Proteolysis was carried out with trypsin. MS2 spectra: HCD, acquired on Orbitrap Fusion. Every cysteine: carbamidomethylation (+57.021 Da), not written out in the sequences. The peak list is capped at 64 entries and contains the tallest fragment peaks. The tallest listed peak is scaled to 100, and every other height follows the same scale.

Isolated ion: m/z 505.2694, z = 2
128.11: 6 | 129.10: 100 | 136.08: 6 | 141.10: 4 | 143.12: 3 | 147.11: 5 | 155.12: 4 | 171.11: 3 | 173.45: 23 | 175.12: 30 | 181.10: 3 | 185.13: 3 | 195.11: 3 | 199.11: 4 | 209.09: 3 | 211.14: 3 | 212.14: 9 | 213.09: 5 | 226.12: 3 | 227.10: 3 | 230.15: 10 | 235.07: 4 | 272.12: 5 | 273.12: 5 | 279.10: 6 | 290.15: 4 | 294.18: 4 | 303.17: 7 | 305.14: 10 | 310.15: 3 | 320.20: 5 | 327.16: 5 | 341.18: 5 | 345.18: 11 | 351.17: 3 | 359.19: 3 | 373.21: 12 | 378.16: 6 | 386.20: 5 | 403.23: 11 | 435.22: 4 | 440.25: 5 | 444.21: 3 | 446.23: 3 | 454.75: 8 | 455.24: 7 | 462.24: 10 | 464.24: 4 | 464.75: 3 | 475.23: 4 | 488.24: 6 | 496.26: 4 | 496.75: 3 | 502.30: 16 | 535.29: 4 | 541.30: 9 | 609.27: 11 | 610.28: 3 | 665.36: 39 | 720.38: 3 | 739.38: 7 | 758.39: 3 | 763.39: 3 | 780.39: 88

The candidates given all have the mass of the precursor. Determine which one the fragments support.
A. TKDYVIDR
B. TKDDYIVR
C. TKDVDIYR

Candidate A. b and y ion matches: 9 for A, 6 for B and 6 for C.

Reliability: 99%
Ions assigned: [(175.12, "y(1)+"), (290.15, "y(2)+"), (403.23, "y(3)+"), (502.30, "y(4)+"), (665.36, "y(5)+"), (780.39, "y(6)+"), (454.75, "y(7)++"), (230.15, "b(2)+"), (345.18, "b(3)+"), (273.12, "y(2)-NH3+"), (386.20, "y(3)-NH3+"), (446.23, "y(7)-NH3++"), (212.14, "b(2)-H2O+"), (327.16, "b(3)-H2O+"), (279.10, "int(DY)"), (378.16, "int(DYV)"), (136.08, "imm Y")]